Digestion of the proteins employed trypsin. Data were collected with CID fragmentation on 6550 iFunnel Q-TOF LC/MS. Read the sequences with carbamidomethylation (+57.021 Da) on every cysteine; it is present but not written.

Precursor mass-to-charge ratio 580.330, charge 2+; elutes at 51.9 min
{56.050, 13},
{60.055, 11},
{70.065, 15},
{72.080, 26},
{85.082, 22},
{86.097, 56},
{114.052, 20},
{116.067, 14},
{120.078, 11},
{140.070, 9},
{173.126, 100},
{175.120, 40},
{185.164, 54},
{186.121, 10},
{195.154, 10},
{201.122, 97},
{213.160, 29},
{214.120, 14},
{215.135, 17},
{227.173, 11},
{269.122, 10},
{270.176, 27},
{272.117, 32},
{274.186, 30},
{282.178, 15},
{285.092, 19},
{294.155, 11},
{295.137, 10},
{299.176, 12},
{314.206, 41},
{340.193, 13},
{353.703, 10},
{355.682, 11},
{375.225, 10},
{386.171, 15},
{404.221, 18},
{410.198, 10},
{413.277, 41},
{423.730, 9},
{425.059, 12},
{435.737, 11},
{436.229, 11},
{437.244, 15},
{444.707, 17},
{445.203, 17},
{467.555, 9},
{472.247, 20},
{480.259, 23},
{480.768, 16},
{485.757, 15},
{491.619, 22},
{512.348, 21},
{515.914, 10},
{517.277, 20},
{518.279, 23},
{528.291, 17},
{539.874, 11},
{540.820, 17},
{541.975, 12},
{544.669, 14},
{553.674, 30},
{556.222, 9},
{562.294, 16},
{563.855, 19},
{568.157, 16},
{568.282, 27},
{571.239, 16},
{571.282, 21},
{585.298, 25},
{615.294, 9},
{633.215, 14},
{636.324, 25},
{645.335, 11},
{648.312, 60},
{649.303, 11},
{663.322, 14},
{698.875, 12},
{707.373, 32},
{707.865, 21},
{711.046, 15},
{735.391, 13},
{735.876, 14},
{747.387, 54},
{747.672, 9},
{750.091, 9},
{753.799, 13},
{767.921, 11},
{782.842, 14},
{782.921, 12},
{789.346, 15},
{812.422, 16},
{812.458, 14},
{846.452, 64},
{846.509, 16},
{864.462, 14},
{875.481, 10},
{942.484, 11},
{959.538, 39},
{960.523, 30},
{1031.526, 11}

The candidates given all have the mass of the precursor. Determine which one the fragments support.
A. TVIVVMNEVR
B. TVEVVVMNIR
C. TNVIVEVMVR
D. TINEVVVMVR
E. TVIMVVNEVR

A
The number of matched b and y ions is 12 for A, 3 for B, 2 for C, 3 for D and 8 for E.

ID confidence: 99%
Annotated peaks: 173.126 is a2, 201.122 is b2, 846.452 is y7, 648.312 is y5, 86.097 is imm L/I, 747.387 is y6, 314.206 is b3, 413.277 is b4, 175.120 is y1, 959.538 is y8, 274.186 is y2, 72.080 is imm V, 512.348 is b5, 517.277 is y4, 423.730 is y7^2